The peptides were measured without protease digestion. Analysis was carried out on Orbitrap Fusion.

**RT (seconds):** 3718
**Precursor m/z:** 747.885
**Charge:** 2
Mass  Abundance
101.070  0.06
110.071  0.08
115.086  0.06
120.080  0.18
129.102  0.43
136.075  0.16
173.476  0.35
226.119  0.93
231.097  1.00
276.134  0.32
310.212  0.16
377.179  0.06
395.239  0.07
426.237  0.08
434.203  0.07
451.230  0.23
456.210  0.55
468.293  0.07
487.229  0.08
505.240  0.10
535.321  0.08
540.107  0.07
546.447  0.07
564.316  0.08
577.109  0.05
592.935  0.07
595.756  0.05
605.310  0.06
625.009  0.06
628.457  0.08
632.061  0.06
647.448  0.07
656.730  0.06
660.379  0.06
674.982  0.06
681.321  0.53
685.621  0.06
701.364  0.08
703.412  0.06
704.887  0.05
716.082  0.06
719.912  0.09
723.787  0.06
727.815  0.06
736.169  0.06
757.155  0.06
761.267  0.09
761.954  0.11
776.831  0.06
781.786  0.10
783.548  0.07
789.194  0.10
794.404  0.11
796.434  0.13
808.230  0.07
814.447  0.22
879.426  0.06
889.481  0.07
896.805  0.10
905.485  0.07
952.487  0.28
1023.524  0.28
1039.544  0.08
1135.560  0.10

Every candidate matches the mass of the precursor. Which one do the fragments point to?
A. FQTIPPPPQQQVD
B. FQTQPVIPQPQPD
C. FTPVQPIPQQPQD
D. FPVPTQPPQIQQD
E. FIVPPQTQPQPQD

B, that is, FQTQPVIPQPQPD. The matched b and y ions number 2 for A, 10 for B, 0 for C, 0 for D and 1 for E.

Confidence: secure
Peak assignments: {"y2": 231.097, "y4": 456.210, "y6": 681.321, "b2": 276.134, "PQPQ internal": 451.230, "b7": 814.447, "F immonium": 120.080, "PVI internal": 310.212, "b7-H2O": 796.434, "y7": 794.404, "b4": 505.240, "PVIPQ internal": 535.321, "b9": 1039.544, "TQPV internal": 426.237, "b6": 701.364, "b4-H2O": 487.229, "Q immonium": 101.070, "b3": 377.179}